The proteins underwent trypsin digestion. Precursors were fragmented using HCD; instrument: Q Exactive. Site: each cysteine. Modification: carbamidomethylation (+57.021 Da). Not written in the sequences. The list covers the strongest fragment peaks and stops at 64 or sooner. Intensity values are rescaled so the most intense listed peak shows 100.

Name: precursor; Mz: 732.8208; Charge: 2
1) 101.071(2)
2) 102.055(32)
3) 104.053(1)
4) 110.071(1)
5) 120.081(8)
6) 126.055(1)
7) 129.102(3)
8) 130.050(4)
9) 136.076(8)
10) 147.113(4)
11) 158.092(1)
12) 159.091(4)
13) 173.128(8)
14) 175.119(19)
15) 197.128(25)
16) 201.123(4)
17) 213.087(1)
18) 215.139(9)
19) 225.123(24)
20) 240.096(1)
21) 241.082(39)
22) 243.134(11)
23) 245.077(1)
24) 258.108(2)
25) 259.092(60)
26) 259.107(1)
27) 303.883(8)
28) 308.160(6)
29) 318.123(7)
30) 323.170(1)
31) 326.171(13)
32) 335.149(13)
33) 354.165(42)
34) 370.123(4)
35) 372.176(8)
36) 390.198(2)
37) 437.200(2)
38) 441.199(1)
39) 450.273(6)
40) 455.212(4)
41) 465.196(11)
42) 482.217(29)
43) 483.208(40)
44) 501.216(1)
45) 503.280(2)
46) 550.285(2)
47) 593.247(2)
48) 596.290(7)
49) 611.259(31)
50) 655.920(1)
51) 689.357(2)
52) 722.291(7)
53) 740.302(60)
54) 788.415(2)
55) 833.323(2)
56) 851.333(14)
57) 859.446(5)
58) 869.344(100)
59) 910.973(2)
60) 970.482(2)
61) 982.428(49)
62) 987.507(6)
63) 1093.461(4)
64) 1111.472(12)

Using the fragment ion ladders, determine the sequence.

Precursor m/z = 732.8208, charge = 2+, neutral mass = 1463.627 Da.

y ions, from the C-terminus, starting at water plus a proton (19.018):
y1 175.119: +156.101 = R
y2 335.149: +160.030 = C(+57.02)
y3 482.217: +147.068 = F
y4 611.259: +129.042 = E
y5 740.302: +129.043 = E
y6 869.344: +129.042 = E
y7 982.428: +113.084 = L/I
y8 1111.472: +129.044 = E
Last y ion to whole peptide (MH+): 353.16 = a gap, left open

b ladder as read from the N-terminus, with a proton (1.007) as the base:
b? 225.123: +224.116 = a gap, left open
b? 354.165: +129.042 = E
b? 483.208: +129.043 = E
b? 596.290: +113.082 = L/I

These singly charged ions give only part of the sequence: [gap 224.116]EELEEEFCR. Each L may be isoleucine.

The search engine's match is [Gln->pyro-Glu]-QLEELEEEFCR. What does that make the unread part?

The gap of 224.116 is [Gln->pyro-Glu]-QL, calculated 224.116.
Peptide mass: 1463.624 Da (calculated).

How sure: 99%
Ion assignments:
y(1): 175.119
y(2): 335.149
y(3): 482.217
y(4): 611.259
y(5): 740.302
y(6): 869.344
y(7): 982.428
y(8): 1111.472
b(2): 225.123
b(3): 354.165
b(4): 483.208
b(5): 596.290
y(1)-NH3: 158.092
y(2)-NH3: 318.123
y(4)-H2O: 593.247
y(5)-H2O: 722.291
y(6)-H2O: 851.333
y(8)-H2O: 1093.461
b(4)-H2O: 465.196
a(2): 197.128
a(3): 326.171
a(4): 455.212
int. LE-CO: 215.139
int. EE-H2O: 241.082
int. LE: 243.134
int. EE: 259.092
int. LEE: 372.176
int. EELE: 501.216
imm Q: 101.071
imm E: 102.055
imm F: 120.081